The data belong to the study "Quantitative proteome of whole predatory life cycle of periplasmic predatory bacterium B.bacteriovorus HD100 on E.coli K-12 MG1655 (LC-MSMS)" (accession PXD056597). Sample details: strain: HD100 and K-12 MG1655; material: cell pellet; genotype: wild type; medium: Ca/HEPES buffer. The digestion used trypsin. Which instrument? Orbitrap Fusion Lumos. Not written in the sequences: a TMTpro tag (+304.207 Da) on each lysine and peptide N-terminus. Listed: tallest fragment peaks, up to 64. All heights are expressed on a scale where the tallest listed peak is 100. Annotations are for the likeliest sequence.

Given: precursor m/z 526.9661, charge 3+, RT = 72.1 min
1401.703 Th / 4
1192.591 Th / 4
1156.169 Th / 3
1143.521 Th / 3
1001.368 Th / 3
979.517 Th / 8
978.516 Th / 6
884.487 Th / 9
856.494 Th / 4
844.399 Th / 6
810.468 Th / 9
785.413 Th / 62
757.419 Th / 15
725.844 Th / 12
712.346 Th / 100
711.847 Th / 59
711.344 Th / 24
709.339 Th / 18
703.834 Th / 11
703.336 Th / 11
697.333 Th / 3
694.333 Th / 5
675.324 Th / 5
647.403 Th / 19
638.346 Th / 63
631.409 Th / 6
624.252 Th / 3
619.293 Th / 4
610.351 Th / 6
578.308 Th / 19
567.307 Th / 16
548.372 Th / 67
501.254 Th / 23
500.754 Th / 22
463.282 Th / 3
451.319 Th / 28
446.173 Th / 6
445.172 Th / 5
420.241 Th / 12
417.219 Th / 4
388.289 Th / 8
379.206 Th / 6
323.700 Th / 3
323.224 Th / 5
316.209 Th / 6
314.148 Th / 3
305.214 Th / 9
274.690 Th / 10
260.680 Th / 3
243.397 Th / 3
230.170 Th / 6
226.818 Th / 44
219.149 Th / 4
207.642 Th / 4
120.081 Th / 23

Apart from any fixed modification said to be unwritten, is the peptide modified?
Yes - oxidation on M6.

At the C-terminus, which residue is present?
That is lysine (K).

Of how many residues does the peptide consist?
Number of residues: 8.

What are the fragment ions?
451.319 is y1 +K; 548.372 is y2 +P; 274.690 is y2++; 420.241 is b1 +D; 567.307 is b2 +F; 638.346 is b3 +A; 785.413 is b4 +F; 884.487 is b5 +V; 631.409 is y3-CH4SO; 610.351 is a3; 757.419 is a4; 120.081 is imm(F); 305.214 is intact tag

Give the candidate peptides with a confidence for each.
#1 DFAFVM[+15.9949]PK - 99%

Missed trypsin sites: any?
Missed cleavages: none.

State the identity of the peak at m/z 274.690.
At m/z 274.690: y2++, corresponding to the last 2 residues (PK), charge 2+.

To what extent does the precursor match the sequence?
The computed m/z is 526.9664; the error is therefore -0.5 ppm.

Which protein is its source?
Phenylalanine--tRNA ligase beta subunit (pheT, Q6MMJ1), residues 728 to 735.